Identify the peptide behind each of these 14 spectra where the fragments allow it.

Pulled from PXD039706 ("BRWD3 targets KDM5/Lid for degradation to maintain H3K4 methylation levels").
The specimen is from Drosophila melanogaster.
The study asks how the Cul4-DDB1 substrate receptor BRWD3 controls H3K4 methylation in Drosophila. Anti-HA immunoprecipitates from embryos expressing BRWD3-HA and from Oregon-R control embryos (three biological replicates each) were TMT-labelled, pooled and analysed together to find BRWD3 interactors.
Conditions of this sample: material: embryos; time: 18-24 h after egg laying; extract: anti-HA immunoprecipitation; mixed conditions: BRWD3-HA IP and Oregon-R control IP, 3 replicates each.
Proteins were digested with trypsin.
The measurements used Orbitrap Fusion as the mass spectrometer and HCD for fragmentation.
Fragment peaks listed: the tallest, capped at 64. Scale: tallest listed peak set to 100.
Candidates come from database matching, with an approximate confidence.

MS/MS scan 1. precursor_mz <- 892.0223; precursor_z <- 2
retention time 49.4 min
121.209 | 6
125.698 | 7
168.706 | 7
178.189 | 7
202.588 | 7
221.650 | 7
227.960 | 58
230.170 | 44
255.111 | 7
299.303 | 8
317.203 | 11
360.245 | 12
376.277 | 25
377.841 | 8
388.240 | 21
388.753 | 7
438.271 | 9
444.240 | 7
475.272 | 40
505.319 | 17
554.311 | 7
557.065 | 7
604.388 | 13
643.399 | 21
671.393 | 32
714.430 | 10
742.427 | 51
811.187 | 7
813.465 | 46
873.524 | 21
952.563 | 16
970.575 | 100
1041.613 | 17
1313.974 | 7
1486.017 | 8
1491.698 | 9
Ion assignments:
y(1): 376.277
y(2): 505.319
y(3): 604.388
y(6): 873.524
y(7): 970.575
y(8): 1041.613
b(1): 317.203
b(2): 388.240
b(3): 475.272
b(5): 671.393
b(6): 742.427
b(7): 813.465
y(7)-18: 952.563
b(4)-18: 554.311
a(2): 360.245
a(5): 643.399
a(6): 714.430
cleaved tag: 230.170
Matches:
  (+229.16)-SASPVAAPPATVEK(+229.16) (99%)
Calculated monoisotopic mass: 1782.0293 Da; Termini: one end was not made by the enzyme; Residues whose order the peaks leave open: P4-V5, P9-T11

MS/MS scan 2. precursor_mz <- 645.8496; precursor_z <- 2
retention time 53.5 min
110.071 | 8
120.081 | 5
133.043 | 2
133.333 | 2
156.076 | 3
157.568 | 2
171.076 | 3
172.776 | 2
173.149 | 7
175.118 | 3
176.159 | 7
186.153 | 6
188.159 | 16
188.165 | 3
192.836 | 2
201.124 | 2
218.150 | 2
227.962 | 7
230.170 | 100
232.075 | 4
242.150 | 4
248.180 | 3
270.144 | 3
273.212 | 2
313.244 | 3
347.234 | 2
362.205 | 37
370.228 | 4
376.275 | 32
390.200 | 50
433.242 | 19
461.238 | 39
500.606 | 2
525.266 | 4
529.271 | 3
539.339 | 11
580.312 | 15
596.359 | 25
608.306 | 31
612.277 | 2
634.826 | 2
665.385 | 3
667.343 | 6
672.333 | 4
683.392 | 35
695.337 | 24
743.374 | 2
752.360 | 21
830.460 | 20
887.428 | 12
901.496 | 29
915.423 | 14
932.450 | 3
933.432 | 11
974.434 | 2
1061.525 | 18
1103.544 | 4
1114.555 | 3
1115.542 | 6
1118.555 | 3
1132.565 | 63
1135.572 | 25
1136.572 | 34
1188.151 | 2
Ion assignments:
y(1): 376.275
y(2): 539.339
y(3): 596.359
y(4): 683.392
y(5): 830.460
y(6): 901.496
b(1): 390.200
b(2): 461.238
b(3): 608.306
b(4): 695.337
b(5): 752.360
b(6): 915.423
y(4)-18: 665.385
a(1): 362.205
a(2): 433.242
a(3): 580.312
a(4): 667.343
a(6): 887.428
immonium F: 120.081
immonium C(cam): 133.043
cleaved tag: 230.170
Matches:
  (+229.16)-C(+57.02)AFSGYK(+229.16) (99%)
Calculated monoisotopic mass: 1289.6844 Da; Termini: one end was not made by the enzyme; Residues whose order the peaks leave open: none

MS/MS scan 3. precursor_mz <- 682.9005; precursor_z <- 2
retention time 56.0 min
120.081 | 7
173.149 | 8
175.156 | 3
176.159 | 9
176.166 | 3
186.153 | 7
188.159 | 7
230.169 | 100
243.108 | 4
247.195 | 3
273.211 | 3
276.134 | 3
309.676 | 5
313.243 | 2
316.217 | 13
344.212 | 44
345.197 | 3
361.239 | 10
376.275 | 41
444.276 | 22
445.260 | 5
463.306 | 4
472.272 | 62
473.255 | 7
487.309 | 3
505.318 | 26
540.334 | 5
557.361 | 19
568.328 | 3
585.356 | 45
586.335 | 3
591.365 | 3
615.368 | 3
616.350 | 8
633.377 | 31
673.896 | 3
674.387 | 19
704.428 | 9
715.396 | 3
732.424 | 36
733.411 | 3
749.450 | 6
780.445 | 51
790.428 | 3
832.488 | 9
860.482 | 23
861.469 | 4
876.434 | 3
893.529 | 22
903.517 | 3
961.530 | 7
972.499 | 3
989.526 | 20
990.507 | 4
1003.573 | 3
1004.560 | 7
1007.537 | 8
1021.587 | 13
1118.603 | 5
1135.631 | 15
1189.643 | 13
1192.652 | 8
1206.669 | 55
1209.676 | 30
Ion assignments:
y(1): 376.275
y(2): 505.318
y(3): 633.377
y(4): 780.445
y(5): 893.529
y(6): 1021.587
b(1): 344.212
b(2): 472.272
b(3): 585.356
b(4): 732.424
b(5): 860.482
b(6): 989.526
y(2)-18: 487.309
y(3)-18: 615.368
y(3)-17: 616.350
y(6)-17: 1004.560
b(3)-17: 568.328
b(4)-17: 715.396
b(6)-17: 972.499
a(1): 316.217
a(2): 444.276
a(3): 557.361
a(4): 704.428
a(5): 832.488
a(6): 961.530
prec-18^2: 673.896
prec-17^2: 674.387
internal FQ: 276.134
immonium F: 120.081
cleaved tag: 230.169
Matches:
  (+229.16)-NQLFQQ(+0.98)K(+229.16) (99%)
Calculated monoisotopic mass: 1363.7865 Da; Residues whose order the peaks leave open: none

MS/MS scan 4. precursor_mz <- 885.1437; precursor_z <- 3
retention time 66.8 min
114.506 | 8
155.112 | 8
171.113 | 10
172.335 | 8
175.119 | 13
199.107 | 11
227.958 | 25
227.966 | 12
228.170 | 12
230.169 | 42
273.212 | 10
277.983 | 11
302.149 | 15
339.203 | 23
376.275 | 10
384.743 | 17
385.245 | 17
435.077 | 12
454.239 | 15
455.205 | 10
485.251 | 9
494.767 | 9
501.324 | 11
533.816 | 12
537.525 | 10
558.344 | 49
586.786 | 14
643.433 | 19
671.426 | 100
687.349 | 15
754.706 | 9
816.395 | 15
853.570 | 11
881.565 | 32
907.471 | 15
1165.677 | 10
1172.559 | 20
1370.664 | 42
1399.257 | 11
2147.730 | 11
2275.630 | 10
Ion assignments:
y(1): 175.119
y(5): 687.349
y(6): 816.395
y(10): 1172.559
y(10)^2: 586.786
y(12): 1370.664
b(3): 501.324
b(4): 558.344
b(5): 671.426
b(7): 881.565
b(10)-18: 1165.677
a(1): 273.212
a(5): 643.433
a(7): 853.570
internal LG: 171.113
internal PT: 199.107
internal PLQ: 339.203
cleaved tag: 230.169
Matches:
  (+229.16)-ASLGLPLQSSVPTPSTAEQQQQR with an M+1 precursor (90%)
Calculated monoisotopic mass: 2651.4081 Da; Residues whose order the peaks leave open: A1-L3, P6-L7, Q8-V11, P12-T13, P14-A17

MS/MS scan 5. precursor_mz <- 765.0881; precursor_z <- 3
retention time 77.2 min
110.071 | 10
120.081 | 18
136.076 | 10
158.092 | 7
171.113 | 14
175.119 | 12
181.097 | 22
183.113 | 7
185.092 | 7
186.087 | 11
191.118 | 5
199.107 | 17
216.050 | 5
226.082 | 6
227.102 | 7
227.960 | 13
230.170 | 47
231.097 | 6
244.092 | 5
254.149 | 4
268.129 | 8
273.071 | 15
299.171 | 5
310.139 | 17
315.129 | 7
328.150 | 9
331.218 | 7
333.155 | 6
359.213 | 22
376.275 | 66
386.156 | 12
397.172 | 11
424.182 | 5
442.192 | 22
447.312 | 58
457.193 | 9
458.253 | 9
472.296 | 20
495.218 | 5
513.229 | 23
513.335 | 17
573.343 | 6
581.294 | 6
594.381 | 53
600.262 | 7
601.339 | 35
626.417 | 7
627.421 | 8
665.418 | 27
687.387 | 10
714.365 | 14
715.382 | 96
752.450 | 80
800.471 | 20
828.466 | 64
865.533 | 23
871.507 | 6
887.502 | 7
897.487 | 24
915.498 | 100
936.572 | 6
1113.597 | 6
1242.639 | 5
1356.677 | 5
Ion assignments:
y(1): 376.275
y(2): 447.312
y(3): 594.381
y(4): 665.418
y(5): 752.450
y(6): 865.533
y(7): 936.572
b(1): 359.213
b(2): 472.296
b(3): 601.339
b(4): 715.382
b(5): 828.466
b(6): 915.498
b(8): 1113.597
b(9): 1242.639
b(10): 1356.677
b(6)-18: 897.487
a(1): 331.218
a(3): 573.343
a(4): 687.387
a(5): 800.471
a(6): 887.502
internal NA-28: 158.092
internal PT-28: 171.113
internal PT-18: 181.097
internal SP: 185.092
internal NA: 186.087
internal PT: 199.107
internal EN-18: 226.082
internal TE: 231.097
internal EN: 244.092
internal NAI: 299.171
internal PTE-18: 310.139
internal ENA: 315.129
internal PTE: 328.150
internal PTEN: 442.192
internal PTENA: 513.229
immonium F: 120.081
cleaved tag: 230.170
Matches:
  (+229.16)-EIENISPTENAISAFAK(+229.16) with an M+1 precursor (99%)
Calculated monoisotopic mass: 2291.2415 Da; Residues whose order the peaks leave open: P7-T8

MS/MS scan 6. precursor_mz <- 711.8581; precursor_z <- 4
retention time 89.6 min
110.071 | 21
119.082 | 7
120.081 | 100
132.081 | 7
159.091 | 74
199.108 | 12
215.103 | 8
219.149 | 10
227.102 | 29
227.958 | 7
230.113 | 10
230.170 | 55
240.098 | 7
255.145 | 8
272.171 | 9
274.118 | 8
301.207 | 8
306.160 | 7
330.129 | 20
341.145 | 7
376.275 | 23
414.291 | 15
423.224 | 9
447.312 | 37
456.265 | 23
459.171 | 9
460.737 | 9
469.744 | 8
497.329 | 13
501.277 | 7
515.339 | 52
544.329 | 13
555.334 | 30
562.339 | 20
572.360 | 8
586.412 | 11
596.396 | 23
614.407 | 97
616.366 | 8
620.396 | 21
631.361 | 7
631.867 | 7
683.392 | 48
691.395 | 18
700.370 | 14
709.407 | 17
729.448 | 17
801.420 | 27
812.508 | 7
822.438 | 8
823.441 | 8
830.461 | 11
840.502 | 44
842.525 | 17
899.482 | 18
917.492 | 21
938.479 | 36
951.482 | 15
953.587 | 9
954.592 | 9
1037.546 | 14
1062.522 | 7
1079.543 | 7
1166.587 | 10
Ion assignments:
y(2): 272.171
y(4): 501.277
y(6): 700.370
y(7): 801.420
y(8): 938.479
y(8)^2: 469.744
y(9): 1037.546
y(10): 1166.587
b(2): 456.265
b(3): 555.334
b(4): 683.392
b(5): 830.461
b(6): 917.492
y(2)-17: 255.145
y(8)-18^2: 460.737
b(6)-18: 899.482
internal VDD: 330.129
internal DDVE: 459.171
immonium H: 110.071
immonium F: 120.081
immonium W: 159.091
cleaved tag: 230.170
Matches:
  (+229.16)-PEVQFSWFVDDVEVHTAQTQPR (99%)
Calculated monoisotopic mass: 2843.4081 Da; Termini: one end was not made by the enzyme; Residues whose order the peaks leave open: P1-E2, W7-V12, A17-Q18, T19-Q20, P21-R22

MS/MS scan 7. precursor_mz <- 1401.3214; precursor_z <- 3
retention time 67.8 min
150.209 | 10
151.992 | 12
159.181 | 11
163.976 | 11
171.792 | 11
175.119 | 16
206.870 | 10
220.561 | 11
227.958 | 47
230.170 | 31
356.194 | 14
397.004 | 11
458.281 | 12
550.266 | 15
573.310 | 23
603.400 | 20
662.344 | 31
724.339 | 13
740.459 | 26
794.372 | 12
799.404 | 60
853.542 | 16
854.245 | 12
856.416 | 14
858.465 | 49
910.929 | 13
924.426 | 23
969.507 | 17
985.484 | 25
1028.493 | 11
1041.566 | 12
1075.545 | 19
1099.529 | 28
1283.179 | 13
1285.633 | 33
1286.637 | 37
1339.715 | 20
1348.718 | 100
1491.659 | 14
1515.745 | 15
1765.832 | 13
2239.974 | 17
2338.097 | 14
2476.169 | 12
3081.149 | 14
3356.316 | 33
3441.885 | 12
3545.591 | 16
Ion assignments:
y(1): 175.119
y(8): 858.465
y(12): 1285.633
b(4): 662.344
b(5): 799.404
b(6): 985.484
b(7): 1099.529
b(7)^2: 550.266
b(10)^2: 724.339
b(14)^2: 924.426
y(9)-18: 969.507
b(12)-18^2: 794.372
internal QNL: 356.194
cleaved tag: 230.170
y(12) iso1: 1286.637
Matches:
  (+229.16)-NFGNHWNYQGASQNLC(+57.02)SEVYSGTAPNSEPETSAVVR with an M+2 precursor (80%)
  (+229.16)-NFGNHWNYQGASQNLC(+57.02)SEVYSGTAPN(+0.98)SEPETSAVVR with an M+1 precursor (10%)

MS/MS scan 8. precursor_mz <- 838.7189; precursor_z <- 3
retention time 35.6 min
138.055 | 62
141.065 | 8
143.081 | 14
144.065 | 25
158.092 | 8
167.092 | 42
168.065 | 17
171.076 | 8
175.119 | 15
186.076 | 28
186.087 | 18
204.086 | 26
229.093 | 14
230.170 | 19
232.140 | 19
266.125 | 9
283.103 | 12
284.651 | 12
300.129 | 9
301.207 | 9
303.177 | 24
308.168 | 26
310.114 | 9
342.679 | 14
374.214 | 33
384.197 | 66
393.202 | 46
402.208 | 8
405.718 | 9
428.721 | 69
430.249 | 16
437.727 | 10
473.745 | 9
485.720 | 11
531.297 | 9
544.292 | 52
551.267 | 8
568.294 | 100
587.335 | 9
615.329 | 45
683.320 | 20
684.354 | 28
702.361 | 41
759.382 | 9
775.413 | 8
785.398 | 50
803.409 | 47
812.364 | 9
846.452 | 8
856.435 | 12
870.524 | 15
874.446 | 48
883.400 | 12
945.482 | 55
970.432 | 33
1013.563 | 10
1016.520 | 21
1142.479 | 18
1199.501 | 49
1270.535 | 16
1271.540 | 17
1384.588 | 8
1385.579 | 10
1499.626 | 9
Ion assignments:
y(1): 175.119
y(2): 232.140
y(3): 303.177
y(4): 374.214
y(5): 568.294
y(5)^2: 284.651
y(6): 683.320
y(7): 812.364
y(8): 883.400
y(9): 970.432
y(9)^2: 485.720
y(11): 1142.479
y(12): 1199.501
y(13): 1270.535
y(14): 1384.588
b(1): 301.207
b(2): 430.249
b(3): 544.292
b(4): 615.329
b(5): 702.361
b(6): 803.409
b(7): 874.446
b(8): 945.482
b(9): 1016.520
y(1)-17: 158.092
y(5)-17: 551.267
b(5)-18: 684.354
b(6)-18: 785.398
b(7)-18: 856.435
a(4): 587.335
a(6): 775.413
a(7): 846.452
internal AA: 143.081
internal NA: 186.087
internal NN: 229.093
internal H(+57.02)A: 266.125
internal ANN: 300.129
internal DH(+57.02): 310.114
cleaved tag: 230.170
y(13) iso1: 1271.540
y(14) iso1: 1385.579
Matches:
  (+229.16)-AENASTAAANNAGGDSAEDH(+57.02)AAGR (90%)
Calculated monoisotopic mass: 2513.1330 Da; Residues whose order the peaks leave open: G14-D15

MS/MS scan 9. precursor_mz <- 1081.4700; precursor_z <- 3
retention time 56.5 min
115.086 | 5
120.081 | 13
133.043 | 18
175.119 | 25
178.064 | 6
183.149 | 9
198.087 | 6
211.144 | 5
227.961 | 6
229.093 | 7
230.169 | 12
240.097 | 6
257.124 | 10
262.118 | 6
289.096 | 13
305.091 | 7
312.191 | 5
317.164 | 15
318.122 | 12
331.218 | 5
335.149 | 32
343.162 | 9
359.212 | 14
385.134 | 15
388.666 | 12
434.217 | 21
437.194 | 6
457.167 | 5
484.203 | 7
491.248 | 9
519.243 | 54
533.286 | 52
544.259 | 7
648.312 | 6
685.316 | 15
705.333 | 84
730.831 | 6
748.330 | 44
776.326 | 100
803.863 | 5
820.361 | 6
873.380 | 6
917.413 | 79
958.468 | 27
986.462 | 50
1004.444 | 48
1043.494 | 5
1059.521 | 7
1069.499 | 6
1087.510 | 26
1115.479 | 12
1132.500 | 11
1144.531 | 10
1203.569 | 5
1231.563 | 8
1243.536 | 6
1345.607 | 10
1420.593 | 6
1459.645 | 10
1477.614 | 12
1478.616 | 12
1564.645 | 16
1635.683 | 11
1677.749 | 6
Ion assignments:
y(1): 175.119
y(2): 335.149
y(3): 434.217
y(4): 533.286
y(5): 648.312
y(6): 705.333
y(7): 820.361
y(8): 917.413
y(9): 1004.444
y(10): 1132.500
y(12): 1420.593
y(13): 1477.614
y(14): 1564.645
y(15): 1635.683
b(1): 359.212
b(2): 519.243
b(4): 776.326
b(5): 873.380
b(6): 986.462
b(7): 1087.510
b(8): 1144.531
b(9): 1231.563
b(10): 1345.607
b(11): 1459.645
b(13): 1677.749
y(2)-17: 318.122
y(10)-17: 1115.479
y(11)-17: 1243.536
b(7)-18: 1069.499
a(1): 331.218
a(2): 491.248
a(4): 748.330
a(6): 958.468
a(7): 1059.521
a(9): 1203.569
internal PL-28: 183.149
internal PL: 211.144
internal NN: 229.093
internal QQ: 257.124
internal NF: 262.118
internal C(+57.02)Q: 289.096
internal SGC(+57.02): 305.091
internal PLT: 312.191
internal PDGD: 385.134
internal PDGDV: 484.203
immonium F: 120.081
immonium C(cam): 133.043
cleaved tag: 230.169
y(13) iso1: 1478.616
Matches:
  (+229.16)-EC(+57.02)PC(+57.02)PLTGSNNFASGC(+57.02)QQSPDGDVVC(+57.02)R with an M+1 precursor (99%)
Calculated monoisotopic mass: 3240.3896 Da; Residues whose order the peaks leave open: P3-C4, C16-Q17

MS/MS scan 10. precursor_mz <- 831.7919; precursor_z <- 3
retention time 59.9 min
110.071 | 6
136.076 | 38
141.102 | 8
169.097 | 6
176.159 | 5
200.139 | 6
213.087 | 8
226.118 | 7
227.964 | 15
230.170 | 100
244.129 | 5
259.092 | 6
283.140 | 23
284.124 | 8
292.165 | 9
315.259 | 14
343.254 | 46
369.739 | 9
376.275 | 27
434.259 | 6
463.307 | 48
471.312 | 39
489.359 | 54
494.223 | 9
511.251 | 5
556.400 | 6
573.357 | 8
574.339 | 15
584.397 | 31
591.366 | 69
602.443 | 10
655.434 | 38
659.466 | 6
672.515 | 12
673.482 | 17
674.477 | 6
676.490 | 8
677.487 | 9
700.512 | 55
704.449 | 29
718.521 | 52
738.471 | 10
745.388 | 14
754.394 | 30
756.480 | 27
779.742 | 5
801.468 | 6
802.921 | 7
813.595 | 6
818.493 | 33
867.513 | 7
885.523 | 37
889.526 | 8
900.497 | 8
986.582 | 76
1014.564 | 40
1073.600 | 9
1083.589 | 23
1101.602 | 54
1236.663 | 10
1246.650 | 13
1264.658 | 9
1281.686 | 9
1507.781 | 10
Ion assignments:
y(1): 376.275
y(2): 463.307
y(3): 591.366
y(4): 704.449
y(5): 818.493
y(6): 889.526
y(7): 986.582
y(8): 1101.602
b(11): 1507.781
b(11)^2: 754.394
b(12)^2: 802.921
y(3)-18: 573.357
y(3)-17: 574.339
y(5)-17: 801.468
y(8)-18: 1083.589
b(11)-18^2: 745.388
internal PAN: 283.140
internal DPA: 284.124
immonium Y: 136.076
cleaved tag: 230.170
Matches:
  LQLATEESYK(+229.16)DPANIQSK(+229.16) (90%)
Calculated monoisotopic mass: 2492.3528 Da; Residues whose order the peaks leave open: L1-K10

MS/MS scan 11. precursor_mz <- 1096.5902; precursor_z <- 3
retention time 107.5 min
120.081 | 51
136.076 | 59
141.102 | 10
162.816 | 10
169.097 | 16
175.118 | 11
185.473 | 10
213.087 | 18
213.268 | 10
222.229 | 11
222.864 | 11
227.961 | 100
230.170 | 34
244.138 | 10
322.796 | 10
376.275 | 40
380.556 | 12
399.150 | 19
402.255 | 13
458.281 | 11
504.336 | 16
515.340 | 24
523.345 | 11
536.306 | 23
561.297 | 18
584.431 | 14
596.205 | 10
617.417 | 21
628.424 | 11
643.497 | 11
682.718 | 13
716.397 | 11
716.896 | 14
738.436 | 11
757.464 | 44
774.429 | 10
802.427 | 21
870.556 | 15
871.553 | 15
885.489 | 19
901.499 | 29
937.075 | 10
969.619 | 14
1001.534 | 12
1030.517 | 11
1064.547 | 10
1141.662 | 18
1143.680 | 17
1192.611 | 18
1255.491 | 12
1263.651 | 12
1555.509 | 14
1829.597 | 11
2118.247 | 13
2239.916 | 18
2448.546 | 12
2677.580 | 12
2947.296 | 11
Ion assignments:
y(1): 376.275
y(2): 536.306
y(10)^2: 716.397
b(2): 402.255
b(3): 515.340
b(4): 628.424
b(5): 757.464
b(6): 870.556
b(7): 969.619
b(9): 1141.662
y(17)-17^2: 1064.547
internal PDAD: 399.150
immonium F: 120.081
cleaved tag: 230.170
y(10)^2 iso1: 716.896
b(6) iso1: 871.553
Matches:
  (+229.16)-ATILEIVGDLPDADMAPPENVLFVC(+57.02)K(+229.16) with an M+2 precursor (90%)
Calculated monoisotopic mass: 3284.7442 Da; Residues whose order the peaks leave open: A1-T2, G8-D9, L10-A16, P17-V24

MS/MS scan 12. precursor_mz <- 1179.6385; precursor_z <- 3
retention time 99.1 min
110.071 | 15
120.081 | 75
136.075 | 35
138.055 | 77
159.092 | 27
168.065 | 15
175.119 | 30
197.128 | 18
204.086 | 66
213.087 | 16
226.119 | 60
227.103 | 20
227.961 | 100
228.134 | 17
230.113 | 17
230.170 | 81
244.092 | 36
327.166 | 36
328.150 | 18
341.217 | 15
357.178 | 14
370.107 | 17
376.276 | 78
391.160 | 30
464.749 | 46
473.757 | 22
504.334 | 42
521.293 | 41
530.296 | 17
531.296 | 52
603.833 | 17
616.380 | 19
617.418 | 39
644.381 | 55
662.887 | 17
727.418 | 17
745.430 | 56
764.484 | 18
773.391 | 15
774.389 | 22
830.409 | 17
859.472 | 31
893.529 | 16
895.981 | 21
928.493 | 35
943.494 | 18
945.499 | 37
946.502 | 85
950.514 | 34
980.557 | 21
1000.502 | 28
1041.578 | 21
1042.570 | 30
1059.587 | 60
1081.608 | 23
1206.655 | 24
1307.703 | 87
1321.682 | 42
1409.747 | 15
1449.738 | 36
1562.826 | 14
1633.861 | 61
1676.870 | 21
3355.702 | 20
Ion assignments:
y(1): 376.276
y(2): 504.334
y(3): 617.418
y(4): 764.484
y(5): 893.529
y(6): 980.557
y(7): 1081.608
y(9): 1307.703
y(12): 1633.861
b(3): 531.296
b(4): 644.381
b(5): 745.430
b(6): 859.472
b(7): 946.502
b(8): 1059.587
b(9): 1206.655
b(10): 1321.682
b(11): 1449.738
b(12): 1562.826
b(13): 1676.870
b(5)-18: 727.418
b(7)-18: 928.493
b(8)-18: 1041.578
internal PQ: 226.119
internal PE: 227.103
internal IN: 228.134
internal QT: 230.113
internal DQ: 244.092
internal PQT: 327.166
internal TPE: 328.150
internal INI: 341.217
internal DQI: 357.178
internal FDQ: 391.160
immonium F: 120.081
cleaved tag: 230.170
Matches:
  (+229.16)-ATELTNSLFDQINILPQTPETSEFLQK(+229.16) with an M+1 precursor (99%)
Calculated monoisotopic mass: 3534.8863 Da; Residues whose order the peaks leave open: A1-E3, P16-T18, P19-E20

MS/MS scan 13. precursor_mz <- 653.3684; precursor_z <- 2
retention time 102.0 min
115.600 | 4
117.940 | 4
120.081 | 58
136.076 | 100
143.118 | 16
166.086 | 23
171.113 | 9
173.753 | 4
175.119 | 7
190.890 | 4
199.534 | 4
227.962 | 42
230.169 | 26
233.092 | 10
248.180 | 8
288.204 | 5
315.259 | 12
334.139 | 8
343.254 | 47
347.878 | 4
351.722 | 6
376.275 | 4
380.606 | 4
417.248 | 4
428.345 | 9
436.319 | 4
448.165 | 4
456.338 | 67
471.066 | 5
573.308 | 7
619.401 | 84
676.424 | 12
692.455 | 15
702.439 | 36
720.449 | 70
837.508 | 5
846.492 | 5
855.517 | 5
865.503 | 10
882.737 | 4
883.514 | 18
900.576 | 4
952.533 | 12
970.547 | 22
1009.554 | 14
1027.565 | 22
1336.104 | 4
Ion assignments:
y(1): 166.086
b(1): 343.254
b(2): 456.338
b(3): 619.401
b(4): 720.449
b(5): 883.514
b(6): 970.547
b(7): 1027.565
b(4)-18: 702.439
b(5)-18: 865.503
b(6)-18: 952.533
b(7)-18: 1009.554
a(1): 315.259
a(2): 428.345
a(4): 692.455
a(5): 855.517
internal GL-28: 143.118
internal GL: 171.113
immonium F: 120.081
immonium Y: 136.076
cleaved tag: 230.169
Matches:
  (+229.16)-LIYTYSGLF (99%)
Calculated monoisotopic mass: 1304.7219 Da; Termini: one end was not made by the enzyme; Residues whose order the peaks leave open: none

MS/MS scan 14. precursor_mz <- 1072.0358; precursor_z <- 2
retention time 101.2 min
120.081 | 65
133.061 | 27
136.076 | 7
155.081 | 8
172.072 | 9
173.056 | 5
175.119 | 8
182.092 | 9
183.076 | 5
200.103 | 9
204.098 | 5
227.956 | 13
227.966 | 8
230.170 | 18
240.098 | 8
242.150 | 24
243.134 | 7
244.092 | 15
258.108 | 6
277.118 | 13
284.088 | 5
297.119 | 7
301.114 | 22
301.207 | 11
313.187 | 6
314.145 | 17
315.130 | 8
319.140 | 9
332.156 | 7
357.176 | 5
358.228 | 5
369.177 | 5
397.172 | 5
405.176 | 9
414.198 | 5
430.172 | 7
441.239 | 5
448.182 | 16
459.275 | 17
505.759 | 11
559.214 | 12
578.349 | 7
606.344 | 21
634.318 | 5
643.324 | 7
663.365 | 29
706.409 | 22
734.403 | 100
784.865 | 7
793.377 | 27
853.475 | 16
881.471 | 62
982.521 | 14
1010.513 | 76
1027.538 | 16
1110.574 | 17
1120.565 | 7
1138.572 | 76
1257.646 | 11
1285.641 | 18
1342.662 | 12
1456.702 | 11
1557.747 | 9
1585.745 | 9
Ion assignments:
y(1): 133.061
y(2): 204.098
y(3): 332.156
b(1): 301.207
b(2): 358.228
b(3): 459.275
b(4): 606.344
b(5): 663.365
b(6): 734.403
b(7): 881.471
b(8): 1010.513
b(9): 1138.572
b(10): 1285.641
b(11): 1342.662
b(12): 1456.702
b(13): 1585.745
y(3)-18: 314.145
y(3)-17: 315.130
b(9)-18: 1120.565
a(4): 578.349
a(6): 706.409
a(7): 853.475
a(8): 982.521
a(9): 1110.574
a(10): 1257.646
a(13): 1557.747
internal GN: 172.072
internal QA: 200.103
internal EQ-18: 240.098
internal LQ: 242.150
internal EL: 243.134
internal NE: 244.092
internal EQ: 258.108
internal FE: 277.118
internal GNE: 301.114
internal LQA: 313.187
internal FGN: 319.140
internal NEL: 357.176
internal FEQ: 405.176
internal GNEL: 414.198
internal FGNE: 448.182
immonium F: 120.081
cleaved tag: 230.170
Matches:
  (+229.16)-AGTFGAFEQFGNELLQAN (99%)
Calculated monoisotopic mass: 2142.0585 Da; Termini: one end was not made by the enzyme; Residues whose order the peaks leave open: none